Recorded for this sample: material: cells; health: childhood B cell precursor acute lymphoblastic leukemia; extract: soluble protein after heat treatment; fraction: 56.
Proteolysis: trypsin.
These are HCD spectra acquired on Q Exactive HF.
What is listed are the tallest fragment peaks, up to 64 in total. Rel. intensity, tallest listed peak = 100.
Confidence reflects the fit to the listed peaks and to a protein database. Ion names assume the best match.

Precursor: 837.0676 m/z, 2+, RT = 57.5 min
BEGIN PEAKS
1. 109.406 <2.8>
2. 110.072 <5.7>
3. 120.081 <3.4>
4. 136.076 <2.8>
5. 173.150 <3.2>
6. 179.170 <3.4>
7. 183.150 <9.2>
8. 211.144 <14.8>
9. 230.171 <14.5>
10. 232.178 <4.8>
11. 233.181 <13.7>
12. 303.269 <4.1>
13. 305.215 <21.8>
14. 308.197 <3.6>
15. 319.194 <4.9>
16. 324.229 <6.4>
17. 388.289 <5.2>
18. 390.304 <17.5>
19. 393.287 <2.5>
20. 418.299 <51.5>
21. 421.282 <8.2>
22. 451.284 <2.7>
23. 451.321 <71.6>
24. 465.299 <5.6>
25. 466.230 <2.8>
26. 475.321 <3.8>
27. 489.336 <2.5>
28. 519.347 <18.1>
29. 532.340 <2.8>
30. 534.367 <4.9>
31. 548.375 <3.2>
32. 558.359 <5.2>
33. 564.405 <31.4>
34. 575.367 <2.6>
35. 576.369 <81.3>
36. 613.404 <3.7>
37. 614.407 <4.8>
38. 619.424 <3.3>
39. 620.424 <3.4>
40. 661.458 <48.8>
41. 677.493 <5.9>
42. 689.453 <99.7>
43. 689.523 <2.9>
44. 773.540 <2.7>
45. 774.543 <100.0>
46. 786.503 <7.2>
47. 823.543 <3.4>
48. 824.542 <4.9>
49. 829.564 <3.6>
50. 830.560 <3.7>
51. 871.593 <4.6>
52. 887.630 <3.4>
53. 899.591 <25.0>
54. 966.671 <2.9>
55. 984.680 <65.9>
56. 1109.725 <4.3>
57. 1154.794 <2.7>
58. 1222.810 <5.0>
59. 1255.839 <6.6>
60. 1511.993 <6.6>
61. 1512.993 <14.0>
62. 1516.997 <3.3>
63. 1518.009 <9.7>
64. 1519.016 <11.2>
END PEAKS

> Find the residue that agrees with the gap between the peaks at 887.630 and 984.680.
The residue matching the gap of 97.050 is proline (P), residue mass 97.053.

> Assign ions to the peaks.
183.15 is IP-CO internal; 211.14 is IP internal; 305.22 is cleaved tag; 308.20 is PLP internal; 324.23 is IPL internal; 390.30 is a(1); 418.30 is b(1); 421.28 is IPLP internal; 451.32 is y(1); 519.35 is b(2); 534.37 is PLPLI internal; 548.38 is a(3); 558.36 is b(3)-H2O; 564.41 is y(2); 576.37 is b(3); 661.46 is a(4); 677.49 is y(3); 689.45 is b(4); 774.54 is y(4); 786.50 is b(5); 871.59 is a(6); 887.63 is y(5); 899.59 is b(6); 984.68 is y(6); 1109.73 is b(8); 1154.79 is y(8); 1222.81 is b(9); 1255.84 is y(9)

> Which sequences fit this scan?
[+304.2071]-LTGIPLPLIK[+304.2071]
Certainty: 0.99

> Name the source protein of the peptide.
Cyclin-dependent kinase 2 (CDK2, P24941), residues 96 to 105.

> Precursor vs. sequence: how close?
Error in ppm: +3.5 (calculated m/z 837.0647).

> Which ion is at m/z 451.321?
That peak, m/z 451.321, is y(1): the last residue (K), charge 1+.